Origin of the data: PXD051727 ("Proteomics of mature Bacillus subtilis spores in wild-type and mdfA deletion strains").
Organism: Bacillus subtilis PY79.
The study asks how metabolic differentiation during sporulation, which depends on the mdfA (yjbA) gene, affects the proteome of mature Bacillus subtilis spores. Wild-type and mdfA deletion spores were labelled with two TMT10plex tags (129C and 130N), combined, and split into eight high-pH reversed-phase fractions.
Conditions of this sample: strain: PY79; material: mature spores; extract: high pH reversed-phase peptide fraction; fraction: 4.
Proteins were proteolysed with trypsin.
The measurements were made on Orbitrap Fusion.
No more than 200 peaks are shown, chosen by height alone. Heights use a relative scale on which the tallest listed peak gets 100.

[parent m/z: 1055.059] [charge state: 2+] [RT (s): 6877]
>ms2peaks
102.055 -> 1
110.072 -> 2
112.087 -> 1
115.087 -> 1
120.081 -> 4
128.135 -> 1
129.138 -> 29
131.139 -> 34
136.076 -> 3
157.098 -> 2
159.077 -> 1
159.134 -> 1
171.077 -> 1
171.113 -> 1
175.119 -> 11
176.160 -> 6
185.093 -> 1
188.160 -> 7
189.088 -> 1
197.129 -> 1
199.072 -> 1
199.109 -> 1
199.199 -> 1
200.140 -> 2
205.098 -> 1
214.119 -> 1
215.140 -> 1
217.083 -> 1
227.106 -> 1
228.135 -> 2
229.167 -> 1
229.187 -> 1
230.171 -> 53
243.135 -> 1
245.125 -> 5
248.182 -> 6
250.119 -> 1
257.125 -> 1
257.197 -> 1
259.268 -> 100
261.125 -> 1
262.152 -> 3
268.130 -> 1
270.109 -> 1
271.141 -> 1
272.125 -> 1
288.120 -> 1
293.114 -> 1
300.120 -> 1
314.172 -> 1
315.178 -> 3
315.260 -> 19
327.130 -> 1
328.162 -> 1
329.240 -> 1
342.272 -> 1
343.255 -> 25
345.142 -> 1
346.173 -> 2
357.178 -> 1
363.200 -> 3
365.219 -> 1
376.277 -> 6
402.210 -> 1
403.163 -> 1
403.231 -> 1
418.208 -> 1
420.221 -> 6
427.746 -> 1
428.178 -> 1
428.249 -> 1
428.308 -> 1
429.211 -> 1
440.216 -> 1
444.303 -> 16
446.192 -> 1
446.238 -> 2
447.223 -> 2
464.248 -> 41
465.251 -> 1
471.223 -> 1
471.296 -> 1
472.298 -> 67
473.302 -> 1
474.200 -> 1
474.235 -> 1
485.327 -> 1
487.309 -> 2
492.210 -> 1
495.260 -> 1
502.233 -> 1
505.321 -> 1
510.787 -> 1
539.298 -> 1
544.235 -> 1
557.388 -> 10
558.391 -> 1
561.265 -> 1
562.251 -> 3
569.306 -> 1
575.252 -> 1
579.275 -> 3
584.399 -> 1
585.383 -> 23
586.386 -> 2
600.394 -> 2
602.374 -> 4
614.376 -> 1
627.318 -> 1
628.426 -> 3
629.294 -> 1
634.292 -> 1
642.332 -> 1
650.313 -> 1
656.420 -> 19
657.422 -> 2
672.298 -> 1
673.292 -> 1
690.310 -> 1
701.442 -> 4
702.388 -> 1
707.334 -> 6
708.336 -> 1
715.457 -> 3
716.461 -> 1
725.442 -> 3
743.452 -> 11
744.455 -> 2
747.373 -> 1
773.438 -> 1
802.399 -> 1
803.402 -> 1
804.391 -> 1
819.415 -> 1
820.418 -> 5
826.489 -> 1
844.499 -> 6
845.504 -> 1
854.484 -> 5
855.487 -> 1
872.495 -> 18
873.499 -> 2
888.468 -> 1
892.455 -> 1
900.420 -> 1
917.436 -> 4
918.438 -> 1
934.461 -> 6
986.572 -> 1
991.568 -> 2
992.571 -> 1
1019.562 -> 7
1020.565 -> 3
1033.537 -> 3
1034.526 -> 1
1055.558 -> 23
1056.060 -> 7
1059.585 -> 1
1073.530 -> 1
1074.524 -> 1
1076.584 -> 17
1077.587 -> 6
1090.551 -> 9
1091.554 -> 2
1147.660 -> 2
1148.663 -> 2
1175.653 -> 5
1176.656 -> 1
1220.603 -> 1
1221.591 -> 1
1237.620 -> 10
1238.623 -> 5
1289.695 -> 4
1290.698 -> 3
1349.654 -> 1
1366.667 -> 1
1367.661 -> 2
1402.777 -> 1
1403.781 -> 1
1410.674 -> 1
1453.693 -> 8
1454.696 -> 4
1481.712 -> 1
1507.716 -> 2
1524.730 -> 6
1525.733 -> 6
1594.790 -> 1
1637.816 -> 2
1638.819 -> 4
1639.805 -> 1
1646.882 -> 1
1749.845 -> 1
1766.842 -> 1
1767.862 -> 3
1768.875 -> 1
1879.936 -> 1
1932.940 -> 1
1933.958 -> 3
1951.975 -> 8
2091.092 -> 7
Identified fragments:
102.055  Imm-E
112.087  Imm-R-NH3
120.081  Imm-F
128.135  reporter ion
129.138  reporter ion
131.139  reporter ion
157.098  internal-GV
159.077  internal-AS
171.077  internal-TS-H2O
171.113  internal-LG
175.119  y(1)
189.088  internal-TS
199.072  internal-SE-H2O
200.140  internal-NL-CO
205.098  internal-FG
214.119  internal-VN
215.140  internal-EI-CO
217.083  internal-SE
228.135  internal-NL
230.171  cleaved tag
243.135  internal-EI
245.125  y(2)-NH3
262.152  y(2)
270.109  internal-ASE-H2O
271.141  internal-GVN
288.120  internal-ASE
314.172  internal-EIA
315.260  a(1)
343.255  b(1)
345.142  internal-GADT
346.173  y(3)-NH3
357.178  internal-LGAD
363.200  y(3)
418.208  internal-FGVN
444.303  a(2)
446.238  y(4)-H2O
447.223  y(4)-NH3
464.248  y(4)
465.251  y(4) isotope
472.298  b(2)
473.302  b(2) isotope
557.388  a(3)
558.391  a(3) isotope
561.265  y(5)-H2O
562.251  y(5)-NH3
579.275  y(5)
585.383  b(3)
586.386  b(3) isotope
628.426  a(4)
650.313  y(6)
656.420  b(4)
657.422  b(4) isotope
690.310  y(7)-NH3
707.334  y(7)
708.336  y(7) isotope
715.457  a(5)
716.461  a(5) isotope
725.442  b(5)-H2O
743.452  b(5)
744.455  b(5) isotope
819.415  y(16)++
820.418  y(8)
844.499  a(6)
845.504  a(6) isotope
854.484  b(6)-H2O
855.487  b(6)-H2O isotope
872.495  b(6)
873.499  b(6) isotope
917.436  y(9)-NH3
918.438  y(9)-NH3 isotope
934.461  y(9)
991.568  a(7)
992.571  a(7) isotope
1019.562  b(7)
1020.565  b(7) isotope
1033.537  y(10)
1073.530  y(11)-NH3
1074.524  y(11)-NH3 isotope
1076.584  b(8)
1077.587  b(8) isotope
1090.551  y(11)
1091.554  y(11) isotope
1147.660  a(9)
1148.663  a(9) isotope
1175.653  b(9)
1176.656  b(9) isotope
1220.603  y(12)-NH3
1237.620  y(12)
1238.623  y(12) isotope
1289.695  b(10)
1290.698  b(10) isotope
1366.667  y(13)
1402.777  b(11)
1403.781  b(11) isotope
1453.693  y(14)
1454.696  y(14) isotope
1507.716  y(15)-NH3
1524.730  y(15)
1525.733  y(15) isotope
1637.816  y(16)
1638.819  y(16) isotope
1749.845  y(17)-NH3
Plausible peptides:
1) [TMT6plex]-LEIASEFGVNLGADTTSR (prob. 99%)
Mods: a TMT 6/10/11-plex tag on the N-terminus | Matched intensity: 70% | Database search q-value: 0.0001